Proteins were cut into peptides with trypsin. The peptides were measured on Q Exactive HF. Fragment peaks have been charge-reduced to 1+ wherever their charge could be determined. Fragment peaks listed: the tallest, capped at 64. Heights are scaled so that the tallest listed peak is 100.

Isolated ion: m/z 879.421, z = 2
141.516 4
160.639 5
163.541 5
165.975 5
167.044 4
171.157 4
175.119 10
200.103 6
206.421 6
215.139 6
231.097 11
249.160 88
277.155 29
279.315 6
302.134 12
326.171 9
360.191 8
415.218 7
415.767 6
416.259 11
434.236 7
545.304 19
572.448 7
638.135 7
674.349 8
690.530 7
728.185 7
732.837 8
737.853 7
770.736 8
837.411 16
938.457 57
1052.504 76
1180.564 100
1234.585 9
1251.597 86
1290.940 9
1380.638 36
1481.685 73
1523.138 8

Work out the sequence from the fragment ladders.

The precursor m/z of 879.421 at charge 2+ translates to a neutral mass of 1756.827 Da.

y ladder from the C-terminus, baseline water + proton = 19.018:
y1 175.119: +156.101 = R
y3 416.259: +241.140 = possibly L/I + Q
y4 545.304: +129.045 = E
y5 674.349: +129.045 = E
y6 837.411: +163.062 = Y
y7 938.457: +101.046 = T
y8 1052.504: +114.047 = N
y9 1180.564: +128.060 = Q
y10 1251.597: +71.033 = A
y11 1380.638: +129.041 = E
y12 1481.685: +101.047 = T
Going from the last y ion to the whole peptide (MH+): 276.15 = possibly L/I + Y

Together the steps give {276.15}TEAQNTYEE{241.140}R, with each open stretch written as its mass.

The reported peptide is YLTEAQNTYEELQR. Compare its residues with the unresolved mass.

The gap of 276.15 is YL, calculated 276.147.
The gap of 241.140 is LQ, calculated 241.143.
The peptide's calculated mass is 1756.827 Da.

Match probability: 0.99
Identified fragments: [(1180.564, "y9"), (249.160, "a2"), (1251.597, "y10"), (1052.504, "y8"), (1481.685, "y12"), (938.457, "y7"), (1380.638, "y11"), (277.155, "b2"), (545.304, "y4"), (837.411, "y6"), (302.134, "internal TEA"), (231.097, "internal TE"), (416.259, "y3"), (175.119, "y1"), (360.191, "b3-H2O"), (732.837, "y12-NH3++"), (674.349, "y5"), (415.218, "internal LTEA"), (200.103, "internal AQ"), (215.139, "internal LT")]